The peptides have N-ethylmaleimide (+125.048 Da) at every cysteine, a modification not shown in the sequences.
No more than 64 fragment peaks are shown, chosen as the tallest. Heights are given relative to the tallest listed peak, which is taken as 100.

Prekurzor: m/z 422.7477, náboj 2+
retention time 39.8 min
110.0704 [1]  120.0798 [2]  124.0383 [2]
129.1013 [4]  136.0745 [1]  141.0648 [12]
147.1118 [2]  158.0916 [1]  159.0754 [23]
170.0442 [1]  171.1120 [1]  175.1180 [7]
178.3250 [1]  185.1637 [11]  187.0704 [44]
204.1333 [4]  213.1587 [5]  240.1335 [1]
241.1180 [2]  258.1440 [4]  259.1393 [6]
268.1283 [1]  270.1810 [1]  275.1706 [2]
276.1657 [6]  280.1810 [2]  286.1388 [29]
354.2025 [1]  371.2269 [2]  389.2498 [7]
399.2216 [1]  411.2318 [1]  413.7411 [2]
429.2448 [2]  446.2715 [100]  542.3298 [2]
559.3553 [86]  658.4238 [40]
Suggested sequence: GEVLGITR
Chance of being right: 0.99
Not ruled out: n/a
Molecular formula: C36H65N11O12; Explained intensity: 91%; Cleavages seen: 6 of 7; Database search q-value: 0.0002
Peak identities:
- y1, 175.1180
- y2, 276.1657
- y3, 389.2498
- y4, 446.2715
- y5, 559.3553
- y5(2+), 280.1810
- y6, 658.4238
- b2, 187.0704
- b3, 286.1388
- b4, 399.2216
- y1-NH3, 158.0916
- y2-NH3, 259.1393
- y4-NH3, 429.2448
- y5-NH3, 542.3298
- b3-H2O, 268.1283
- a2, 159.0754
- a3, 258.1440
- a4, 371.2269
- prec-H2O(2+), 413.7411
- internal-LG, 171.1120
- internal-VL-CO, 185.1637
- internal-VL, 213.1587
- internal-VLG, 270.1810

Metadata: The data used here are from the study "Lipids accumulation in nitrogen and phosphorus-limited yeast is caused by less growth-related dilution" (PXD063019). Organisms in this study: Yarrowia lipolytica and Rhodotorula toruloides. The sample: strain: IFO0880; material: cells; method: label-free data-dependent acquisition, Orbitrap Fusion Lumos. Proteolysis was carried out with trypsin. Fragmentation | HCD.